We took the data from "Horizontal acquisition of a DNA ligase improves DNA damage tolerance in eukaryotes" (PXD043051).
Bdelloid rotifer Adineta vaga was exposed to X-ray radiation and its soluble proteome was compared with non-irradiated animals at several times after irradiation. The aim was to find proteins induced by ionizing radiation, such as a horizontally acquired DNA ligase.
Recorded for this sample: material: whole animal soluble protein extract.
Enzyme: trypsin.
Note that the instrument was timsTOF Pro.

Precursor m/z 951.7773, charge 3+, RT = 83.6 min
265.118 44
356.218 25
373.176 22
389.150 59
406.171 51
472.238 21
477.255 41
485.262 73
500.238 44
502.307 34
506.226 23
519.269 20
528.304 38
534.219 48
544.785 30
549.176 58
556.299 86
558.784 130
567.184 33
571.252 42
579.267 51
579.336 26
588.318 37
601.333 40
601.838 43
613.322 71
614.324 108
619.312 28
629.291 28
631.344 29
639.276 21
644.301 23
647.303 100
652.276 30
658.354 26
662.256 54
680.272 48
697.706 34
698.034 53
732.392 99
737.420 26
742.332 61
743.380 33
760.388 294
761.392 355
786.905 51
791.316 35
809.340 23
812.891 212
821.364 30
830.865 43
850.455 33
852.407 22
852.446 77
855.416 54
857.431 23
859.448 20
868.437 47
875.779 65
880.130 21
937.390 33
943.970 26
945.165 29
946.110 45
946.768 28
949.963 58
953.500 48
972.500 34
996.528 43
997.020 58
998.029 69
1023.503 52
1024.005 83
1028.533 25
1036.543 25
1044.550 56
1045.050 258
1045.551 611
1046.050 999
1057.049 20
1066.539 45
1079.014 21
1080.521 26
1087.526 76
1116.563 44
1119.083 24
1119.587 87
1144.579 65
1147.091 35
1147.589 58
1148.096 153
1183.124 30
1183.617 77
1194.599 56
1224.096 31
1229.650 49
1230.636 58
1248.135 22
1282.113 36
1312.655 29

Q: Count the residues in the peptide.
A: Residue count: 23.

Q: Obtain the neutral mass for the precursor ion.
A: 2852.310 Da, from (m/z − 1.00728) × 3.

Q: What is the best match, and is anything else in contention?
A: EYNC[+57.0215]LQFYYHQLGADVDTLNVYK [99%]

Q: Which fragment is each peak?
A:
* 265.118 = a2+
* 389.150 = b3-H2O+
* 549.176 = b4-H2O+
* 567.184 = b4+
* 652.276 = a5+
* 662.256 = b5-H2O+
* 680.272 = b5+
* 737.420 = y6+
* 786.905 = y14++
* 821.364 = b12-H2O++
* 852.446 = y7+
* 868.437 = y15++
* 937.390 = b7-H2O+
* 946.110 = precursor-NH3+++
* 949.963 = y16++
* 1023.503 = y17++
* 1024.005 = y17++ iso1
* 1066.539 = y9+
* 1079.014 = y18-NH3++
* 1087.526 = y18++
* 1194.599 = y11+
* 1224.096 = y20++

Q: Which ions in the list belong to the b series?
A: b4 and b5.

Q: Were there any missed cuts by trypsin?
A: No missed cleavages.